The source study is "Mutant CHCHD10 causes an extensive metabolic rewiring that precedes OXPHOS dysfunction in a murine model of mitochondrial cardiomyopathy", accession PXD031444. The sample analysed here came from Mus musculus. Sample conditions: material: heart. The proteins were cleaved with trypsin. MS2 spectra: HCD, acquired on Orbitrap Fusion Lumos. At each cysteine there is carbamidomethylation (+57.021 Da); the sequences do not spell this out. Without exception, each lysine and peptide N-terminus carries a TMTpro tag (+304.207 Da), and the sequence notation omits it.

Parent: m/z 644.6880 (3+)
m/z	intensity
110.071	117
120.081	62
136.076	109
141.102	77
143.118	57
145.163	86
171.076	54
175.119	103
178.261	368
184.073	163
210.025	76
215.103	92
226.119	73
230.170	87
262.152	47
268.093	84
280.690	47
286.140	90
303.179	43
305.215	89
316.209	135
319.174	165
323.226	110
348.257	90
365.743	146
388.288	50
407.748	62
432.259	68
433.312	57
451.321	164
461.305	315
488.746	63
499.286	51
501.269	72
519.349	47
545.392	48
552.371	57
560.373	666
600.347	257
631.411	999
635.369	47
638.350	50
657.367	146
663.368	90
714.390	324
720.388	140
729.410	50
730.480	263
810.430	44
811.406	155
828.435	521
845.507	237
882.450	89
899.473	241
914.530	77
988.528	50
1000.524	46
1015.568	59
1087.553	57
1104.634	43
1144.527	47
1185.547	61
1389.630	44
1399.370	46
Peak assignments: y1 +R 175.119; y2 +S 262.152; y3 +G 319.174; y4 +L 432.259; y6 +PA 600.347; y7 +G 657.367; y8 +G 714.390; y9 +N 828.435; y10 +A 899.473; y11 +T 1000.524; y12 +S 1087.553; b2 +GV 461.305; b3 +V 560.373; b4 +A 631.411; b5 +V 730.480; b6 +D 845.507; b9 +STA 1104.634; y9-H2O 810.430; y9-NH3 811.406; y10-NH3 882.450; y13-NH3 1185.547; b7-H2O 914.530; b8-H2O 1015.568; a2 433.312; internal VD 215.103; internal GPA 226.119; internal AVD 286.140; intact tag 305.215
Best hit: GVVAVDSTANGGPALGSR (99%)
Elemental formula: C75[13C]7H139N23[15N]2O28; Calculated mass: 1931.0397 Da; Precursor mass error: +1.3 ppm; Explained intensity: 64%; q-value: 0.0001; Protein: Amino acid transporter (Slc1a5, Q5U647); Residues: 12-29; Observed mass: 1931.042 Da; Order taken from the database: G1-V2, P13-A14